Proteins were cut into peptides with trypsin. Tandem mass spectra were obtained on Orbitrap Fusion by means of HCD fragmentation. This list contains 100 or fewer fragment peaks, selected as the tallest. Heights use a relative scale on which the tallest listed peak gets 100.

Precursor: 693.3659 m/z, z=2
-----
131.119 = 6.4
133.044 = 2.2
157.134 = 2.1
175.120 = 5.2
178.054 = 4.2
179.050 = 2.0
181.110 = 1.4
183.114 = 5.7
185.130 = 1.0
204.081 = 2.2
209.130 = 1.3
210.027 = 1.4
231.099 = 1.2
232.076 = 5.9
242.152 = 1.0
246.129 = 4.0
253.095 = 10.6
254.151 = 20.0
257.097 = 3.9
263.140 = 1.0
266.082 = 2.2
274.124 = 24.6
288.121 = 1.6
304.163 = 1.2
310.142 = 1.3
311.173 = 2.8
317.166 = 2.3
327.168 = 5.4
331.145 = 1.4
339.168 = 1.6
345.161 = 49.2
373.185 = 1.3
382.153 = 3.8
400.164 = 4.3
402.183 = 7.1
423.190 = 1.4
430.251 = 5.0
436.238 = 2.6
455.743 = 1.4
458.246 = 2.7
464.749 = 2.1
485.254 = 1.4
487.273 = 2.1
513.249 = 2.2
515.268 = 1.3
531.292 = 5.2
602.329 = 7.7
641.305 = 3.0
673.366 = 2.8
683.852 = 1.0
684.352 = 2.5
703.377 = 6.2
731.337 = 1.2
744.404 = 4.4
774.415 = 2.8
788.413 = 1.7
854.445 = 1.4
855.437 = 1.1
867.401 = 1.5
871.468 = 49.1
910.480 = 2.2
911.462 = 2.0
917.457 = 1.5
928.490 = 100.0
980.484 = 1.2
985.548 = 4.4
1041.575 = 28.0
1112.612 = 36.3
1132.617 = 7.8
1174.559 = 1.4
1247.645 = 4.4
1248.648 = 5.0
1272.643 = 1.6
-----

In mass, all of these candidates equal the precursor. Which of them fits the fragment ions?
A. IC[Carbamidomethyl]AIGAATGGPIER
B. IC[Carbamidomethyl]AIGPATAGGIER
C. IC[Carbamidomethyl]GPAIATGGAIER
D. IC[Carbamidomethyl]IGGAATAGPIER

Final answer: B, IC[Carbamidomethyl]AIGPATAGGIER. The number of matched b and y ions is 13 for A, 18 for B, 9 for C and 5 for D.

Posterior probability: 0.99
Annotation:
C(cam) immonium	133.04
internal AI-28	157.13
y1	175.12
internal AI	185.13
internal C[Carbamidomethyl]A-28	204.08
internal C[Carbamidomethyl]A	232.08
internal AIG	242.15
a2	246.13
b2	274.12
y2	304.16
a3	317.17
internal GPAT	327.17
b3	345.16
internal C[Carbamidomethyl]AIG	402.18
a4	430.25
y9^2+	436.24
y10-18^2+	455.74
b4	458.25
y10^2+	464.75
a5	487.27
b5	515.27
y5	531.29
y6	602.33
y7	703.38
y8	774.42
y9-17	854.45
b9	855.44
y9	871.47
y10-18	910.48
y10-17	911.46
y10	928.49
y11	1041.58
y12	1112.61
y13	1272.64